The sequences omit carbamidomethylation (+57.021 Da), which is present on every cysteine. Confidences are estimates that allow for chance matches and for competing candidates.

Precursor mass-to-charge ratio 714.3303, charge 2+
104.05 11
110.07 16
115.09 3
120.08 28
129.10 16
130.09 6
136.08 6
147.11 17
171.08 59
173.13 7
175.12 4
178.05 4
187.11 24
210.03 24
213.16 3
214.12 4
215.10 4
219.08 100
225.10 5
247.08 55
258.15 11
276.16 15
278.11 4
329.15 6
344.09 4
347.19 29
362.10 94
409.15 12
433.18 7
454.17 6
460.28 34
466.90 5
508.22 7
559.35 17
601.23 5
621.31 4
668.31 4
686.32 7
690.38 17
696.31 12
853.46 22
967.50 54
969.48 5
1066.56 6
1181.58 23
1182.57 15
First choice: DMDVNYMVLAEK (prob. 99%)
Mods: none; Elemental formula: C61H98N14O21S2; Calculated mass: 1426.6472 Da; Intensity explained: 73%; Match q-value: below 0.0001; Precursor neutral mass: 1426.646 Da; Residues whose order the peaks leave open: D1-M2
Ions assigned: immonium M 104.05; y1-H2O 129.10; y1-NH3 130.09; immonium Y 136.08; y1 147.11; int DV-CO 187.11; int VL 213.16; int VN 214.12; int DV 215.10; a2 219.08; b2 247.08; y2-H2O 258.15; y2 276.16; int NY 278.11; int DVN 329.15; b3-H2O 344.09; y3 347.19; b3 362.10; int NYM 409.15; y4 460.28; int VNYM 508.22; y5 559.35; y6 690.38; y7 853.46; y8 967.50; y9 1066.56; y10 1181.58

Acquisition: Peptides were produced with trypsin as the protease. MS used: Q Exactive.